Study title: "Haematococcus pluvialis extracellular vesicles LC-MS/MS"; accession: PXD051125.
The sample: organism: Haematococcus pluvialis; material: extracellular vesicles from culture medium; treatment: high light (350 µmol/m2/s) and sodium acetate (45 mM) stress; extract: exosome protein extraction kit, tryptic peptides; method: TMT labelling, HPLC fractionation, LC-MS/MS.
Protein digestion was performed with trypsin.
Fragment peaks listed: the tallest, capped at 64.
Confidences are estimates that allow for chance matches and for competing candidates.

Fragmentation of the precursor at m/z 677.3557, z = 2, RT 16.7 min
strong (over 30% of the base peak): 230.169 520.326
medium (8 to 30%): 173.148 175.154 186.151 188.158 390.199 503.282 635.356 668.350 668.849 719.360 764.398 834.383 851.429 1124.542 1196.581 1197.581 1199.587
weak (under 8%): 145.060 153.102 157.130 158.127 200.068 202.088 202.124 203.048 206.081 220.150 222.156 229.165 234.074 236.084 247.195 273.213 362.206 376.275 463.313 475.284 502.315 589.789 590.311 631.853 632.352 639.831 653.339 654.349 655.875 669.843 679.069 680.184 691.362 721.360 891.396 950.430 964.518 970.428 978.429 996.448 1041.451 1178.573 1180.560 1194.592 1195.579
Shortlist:
1) (tmt)-C(cam)ISEDGSK(tmt) | near certain, 99%
Calculated monoisotopic mass: 1352.7012 Da
Error: -3.2 ppm
Intensity explained: 59%
Termini: one end was not made by the enzyme
What each peak is: intact tag 230.169; a1 362.206; y1 376.275; b1 390.199; y2 463.313; a2 475.284; y3-H2O 502.315; b2 503.282; y3 520.326; b3 590.311; y4 635.356; prec-H2O²⁺ 668.350; prec-NH3²⁺ 668.849; a4 691.362; b4 719.360; y5 764.398; b5 834.383; y6 851.429; b6 891.396; y7 964.518; b7 978.429